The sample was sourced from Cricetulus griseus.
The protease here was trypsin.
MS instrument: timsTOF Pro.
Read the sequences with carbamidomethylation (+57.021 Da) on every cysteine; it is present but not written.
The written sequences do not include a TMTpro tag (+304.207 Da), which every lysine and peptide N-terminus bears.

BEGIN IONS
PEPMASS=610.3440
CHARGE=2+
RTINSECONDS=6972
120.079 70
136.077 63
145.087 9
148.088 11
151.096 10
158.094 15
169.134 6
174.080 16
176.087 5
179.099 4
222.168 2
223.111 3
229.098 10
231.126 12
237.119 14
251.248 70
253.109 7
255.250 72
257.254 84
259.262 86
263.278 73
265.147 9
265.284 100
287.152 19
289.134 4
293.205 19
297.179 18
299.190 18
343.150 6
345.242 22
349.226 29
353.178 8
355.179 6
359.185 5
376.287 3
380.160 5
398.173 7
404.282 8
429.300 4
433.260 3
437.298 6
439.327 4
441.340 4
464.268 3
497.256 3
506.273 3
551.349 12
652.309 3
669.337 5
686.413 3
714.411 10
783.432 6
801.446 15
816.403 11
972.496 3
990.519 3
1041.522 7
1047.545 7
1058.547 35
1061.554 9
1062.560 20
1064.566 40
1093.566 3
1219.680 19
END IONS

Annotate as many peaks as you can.
- y4, 506.273
- y5, 669.337
- y6, 816.403
- b1, 404.282
- b2, 551.349
- b3, 714.411
- b4, 801.446
- y1-NH3, 158.094
- y2-NH3, 289.134
- y5-NH3, 652.309
- b4-H2O, 783.432
- a1, 376.287
- a3, 686.413
- parent, 1219.680
- F immonium, 120.079
- Y immonium, 136.077

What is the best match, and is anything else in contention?
VFYSIMR
Confidence in the match: very likely, 95%
Other contenders: none found

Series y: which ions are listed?
y4, y5 and y6.